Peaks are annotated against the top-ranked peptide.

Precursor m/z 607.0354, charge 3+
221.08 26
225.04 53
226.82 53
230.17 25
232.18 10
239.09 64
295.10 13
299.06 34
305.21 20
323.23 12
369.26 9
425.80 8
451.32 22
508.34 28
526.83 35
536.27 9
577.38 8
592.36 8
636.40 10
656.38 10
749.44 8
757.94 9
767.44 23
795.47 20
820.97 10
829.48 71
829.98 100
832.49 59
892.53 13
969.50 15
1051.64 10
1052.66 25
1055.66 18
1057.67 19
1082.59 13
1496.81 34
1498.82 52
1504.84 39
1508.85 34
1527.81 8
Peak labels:
- y1 +K[+304.2071], 451.32
- y2 +G, 508.34
- y3 +Q, 636.40
- y4 +M, 767.44
- y6 +SD, 969.50
- y7 +I, 1082.59
- b1++ +[+304.2071]-K[+304.2071], 369.26
- b2++ +I, 425.80
- b4 +SD, 1052.66
- b4++, 526.83
- b5++ +M, 592.36
- b6++ +Q, 656.38
- intact tag, 305.21
Proposed sequence: [+304.2071]-K[+304.2071]ISDMQGK[+304.2071]
Conf.: 99%
Theoretical neutral mass: 1818.0855 Da
Bonds covered: 6 of 7
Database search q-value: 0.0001
From protein: Putative amino acid ABC transporter (Bd1349, Q6MNB1)
Taxon: Bdellovibrio bacteriovorus
Precursor neutral mass: 1818.084 Da
Stretches of unproven order: S3-D4

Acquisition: This one is from Bdellovibrio bacteriovorus HD100. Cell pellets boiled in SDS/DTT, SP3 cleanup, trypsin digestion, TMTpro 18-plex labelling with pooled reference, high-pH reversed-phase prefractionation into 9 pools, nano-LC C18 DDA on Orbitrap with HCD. Sample conditions: strain: HD100 and K-12 MG1655; material: cell pellet; genotype: wild type; medium: Ca/HEPES buffer. Cleaved with trypsin. Data acquired on Orbitrap Fusion Lumos.